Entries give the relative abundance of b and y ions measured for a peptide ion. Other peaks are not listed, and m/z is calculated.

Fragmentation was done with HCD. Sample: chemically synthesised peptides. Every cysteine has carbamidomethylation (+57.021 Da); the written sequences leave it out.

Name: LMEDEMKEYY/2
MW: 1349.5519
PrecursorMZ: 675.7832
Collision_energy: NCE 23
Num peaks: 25
182.081 100 y1
245.132 94 b2
345.145 36 y2
367.165 1 y5^2+
374.174 23 b3
431.686 1 y6^2+
439.193 1 b7^2+
474.187 3 y3
489.200 11 y7^2+
489.201 11 b4
503.715 12 b8^2+
553.721 7 y8^2+
585.246 17 b9^2+
602.282 19 y4
618.244 10 b5
619.241 20 y9^2+
733.323 17 y5
749.284 7 b6
862.365 11 y6
877.379 4 b7
977.392 29 y7
1006.422 37 b8
1106.435 92 y8
1169.485 42 b9
1237.475 16 y9

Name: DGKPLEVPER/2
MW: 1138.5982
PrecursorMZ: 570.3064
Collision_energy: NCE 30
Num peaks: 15
175.119 6 y1
301.151 8 b3
315.166 1 y5^2+
401.214 7 y3
420.235 14 y7^2+
484.282 8 y8^2+
500.283 8 y4
511.287 2 b5
512.793 6 y9^2+
629.325 7 y5
640.330 2 b6
739.398 2 b7
742.409 5 y6
839.462 100 y7
965.494 2 b9

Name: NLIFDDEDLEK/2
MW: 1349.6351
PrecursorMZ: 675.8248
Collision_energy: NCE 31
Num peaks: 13
147.113 4 y1
228.134 58 b2
276.155 5 y2
341.218 36 b3
389.239 10 y3
504.266 8 y4
505.719 1 y8^2+
633.309 10 y5
748.336 14 y6
863.363 27 y7
1010.431 100 y8
1123.515 56 y9
1236.599 1 y10